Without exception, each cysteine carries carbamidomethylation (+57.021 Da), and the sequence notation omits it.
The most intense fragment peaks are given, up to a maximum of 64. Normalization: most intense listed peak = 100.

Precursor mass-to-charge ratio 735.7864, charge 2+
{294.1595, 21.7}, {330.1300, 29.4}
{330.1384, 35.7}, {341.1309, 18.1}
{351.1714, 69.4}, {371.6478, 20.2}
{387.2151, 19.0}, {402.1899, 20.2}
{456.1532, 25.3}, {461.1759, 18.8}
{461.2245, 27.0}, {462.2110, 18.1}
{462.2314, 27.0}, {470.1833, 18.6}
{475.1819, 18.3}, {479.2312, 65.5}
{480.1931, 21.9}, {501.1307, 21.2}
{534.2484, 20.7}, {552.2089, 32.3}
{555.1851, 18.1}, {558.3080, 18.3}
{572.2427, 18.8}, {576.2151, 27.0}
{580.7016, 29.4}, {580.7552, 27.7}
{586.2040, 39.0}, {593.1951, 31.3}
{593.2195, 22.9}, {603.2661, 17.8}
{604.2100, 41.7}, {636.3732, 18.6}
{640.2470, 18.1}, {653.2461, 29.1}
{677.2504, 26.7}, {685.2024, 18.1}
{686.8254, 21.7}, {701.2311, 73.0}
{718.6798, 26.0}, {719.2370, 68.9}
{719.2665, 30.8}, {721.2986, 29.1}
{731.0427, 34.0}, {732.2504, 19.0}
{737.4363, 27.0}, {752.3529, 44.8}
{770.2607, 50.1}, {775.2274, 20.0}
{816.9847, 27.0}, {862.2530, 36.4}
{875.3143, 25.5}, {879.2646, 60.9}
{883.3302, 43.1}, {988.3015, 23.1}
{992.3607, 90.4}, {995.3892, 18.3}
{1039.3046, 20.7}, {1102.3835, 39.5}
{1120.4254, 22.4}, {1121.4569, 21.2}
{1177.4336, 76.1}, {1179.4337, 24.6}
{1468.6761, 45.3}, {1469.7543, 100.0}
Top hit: EAENCDCLQGFQ
Certainty: secure, 99%
Modified residues: only the fixed ones; Calculated monoisotopic mass: 1469.5551 Da; Precursor mass error: +2.1 ppm; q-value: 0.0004; Observed mass: 1469.558 Da; Termini: one end was not made by the enzyme
Ions assigned: 330.1300 = b3+ | 351.1714 = y3+ | 462.2110 = y4-NH3+ | 479.2312 = y4+ | 576.2151 = a5+ | 586.2040 = b5-H2O+ | 604.2100 = b5+ | 701.2311 = b6-H2O+ | 719.2370 = b6+ | 752.3529 = y6+ | 862.2530 = b7-NH3+ | 879.2646 = b7+ | 992.3607 = b8+ | 1102.3835 = b9-H2O+ | 1120.4254 = b9+ | 1177.4336 = b10+

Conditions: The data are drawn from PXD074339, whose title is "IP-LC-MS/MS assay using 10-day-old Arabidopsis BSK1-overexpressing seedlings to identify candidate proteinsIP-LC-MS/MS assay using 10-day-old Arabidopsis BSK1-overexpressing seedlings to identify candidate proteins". Sample: Arabidopsis thaliana. Sample details: material: seedlings; time: 10 days; extract: anti-GFP immunoprecipitation. Peptides were generated by digestion with trypsin. Fragment spectra were generated by CID and measured on timsTOF Pro.